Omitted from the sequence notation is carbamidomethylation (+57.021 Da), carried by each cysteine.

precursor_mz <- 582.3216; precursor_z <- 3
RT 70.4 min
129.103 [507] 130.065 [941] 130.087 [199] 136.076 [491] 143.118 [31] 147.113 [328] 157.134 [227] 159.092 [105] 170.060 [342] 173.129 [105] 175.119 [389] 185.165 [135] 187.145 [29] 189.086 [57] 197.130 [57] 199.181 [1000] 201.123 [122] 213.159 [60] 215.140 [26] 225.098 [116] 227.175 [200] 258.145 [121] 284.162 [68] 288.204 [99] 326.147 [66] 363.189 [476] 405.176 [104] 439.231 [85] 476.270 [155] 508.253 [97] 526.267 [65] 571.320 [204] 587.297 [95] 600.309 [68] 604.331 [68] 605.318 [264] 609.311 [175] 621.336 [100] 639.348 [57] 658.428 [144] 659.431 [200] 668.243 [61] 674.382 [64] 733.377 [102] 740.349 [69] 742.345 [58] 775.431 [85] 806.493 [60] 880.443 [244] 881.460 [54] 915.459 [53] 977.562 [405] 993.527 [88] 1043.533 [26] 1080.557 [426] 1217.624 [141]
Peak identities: 129.10 (y1-H2O), 130.09 (y1-NH3), 147.11 (y1), 173.13 (int(SI-CO)), 187.15 (int(LT-CO)), 189.09 (int(TS)), 197.13 (int(LT-H2O)), 199.18 (a2), 201.12 (int(SI)), 215.14 (int(LT)), 225.10 (int(HS)), 227.18 (b2), 258.15 (y2-H2O), 363.19 (y3), 405.18 (int(FEQ)), 439.23 (int(TSIH)), 476.27 (y4), 571.32 (b10++), 587.30 (y5-NH3), 600.31 (y10-H2O++), 604.33 (y5), 609.31 (y10++), 733.38 (y6), 880.44 (y7), 993.53 (y8), 1080.56 (y9), 1217.62 (y10)
Peptide: LLTSIHSIFEQISEK
Match confidence: near certain
Modified residues: none
Chemical formula: C79H129N19O25
Monoisotopic mass: 1743.9407 Da
Precursor neutral mass: 1743.943 Da
Residues whose order the peaks leave open: T3-I5, S13-E14

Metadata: The sample material stems from Arabidopsis thaliana. Experimental condition: strain: Col-0; material: roots; treatment: naphthyl acetic acid; dose: 5 µM; time: 3 days after treatment (17 days growth); medium: 0.3x Murashige and Skoog, 1% sucrose, liquid; extract: anti-GFP co-immunoprecipitation of crosslinked microsomes. Digestion: trypsin. MS instrument: Q Exactive.